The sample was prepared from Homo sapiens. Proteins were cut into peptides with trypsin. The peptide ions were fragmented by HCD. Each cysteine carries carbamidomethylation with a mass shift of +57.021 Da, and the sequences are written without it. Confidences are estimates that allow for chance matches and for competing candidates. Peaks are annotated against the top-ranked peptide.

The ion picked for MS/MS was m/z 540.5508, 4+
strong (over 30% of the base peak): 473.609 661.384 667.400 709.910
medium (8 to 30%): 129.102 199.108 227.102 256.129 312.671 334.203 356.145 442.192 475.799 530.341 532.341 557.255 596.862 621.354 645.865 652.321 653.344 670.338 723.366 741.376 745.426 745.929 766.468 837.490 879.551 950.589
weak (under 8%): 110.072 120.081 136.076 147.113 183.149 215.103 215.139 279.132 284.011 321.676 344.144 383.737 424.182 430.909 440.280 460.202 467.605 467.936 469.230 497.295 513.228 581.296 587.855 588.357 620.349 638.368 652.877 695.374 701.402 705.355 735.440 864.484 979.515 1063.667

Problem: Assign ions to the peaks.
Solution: 147.113 is y(1) +K, 530.341 is y(4) +NLR, 667.400 is y(5) +H, 334.203 is y(5)(2+), 766.468 is y(6) +V, 383.737 is y(6)(2+), 879.551 is y(7) +L, 440.280 is y(7)(2+), 950.589 is y(8) +A, 475.799 is y(8)(2+), 1063.667 is y(9) +L, 532.341 is y(9)(2+), 596.862 is y(10)(2+) +E, 661.384 is y(11)(2+) +E, 709.910 is y(12)(2+) +P, 473.609 is y(12)(3+), 745.426 is y(13)(2+) +A, 460.202 is b(4), 557.255 is b(5) +P, 279.132 is b(5)(2+), 670.338 is b(6) +I, 741.376 is b(7) +A, 129.102 is y(1)-H2O, 587.855 is y(10)-H2O(2+), 701.402 is y(12)-NH3(2+), 356.145 is b(3)-NH3, 442.192 is b(4)-H2O, 723.366 is b(7)-H2O, 199.108 is internal-PE-CO, 227.102 is internal-PE, 469.230 is internal-PEEL, 110.072 is imm(H), 588.357 is y(10)-H2O(2+) isotope, 745.929 is y(13)(2+) isotope

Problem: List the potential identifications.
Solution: EDKSPIAPEELALVHNLRK (prob. 99%)

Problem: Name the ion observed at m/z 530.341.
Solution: Ion: y(4). m/z: 530.341. Corresponds to the last 4 residues (NLRK), charge 1+.

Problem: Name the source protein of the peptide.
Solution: Small ribosomal subunit protein mS29 (DAP3, P51398), residues 277 to 295.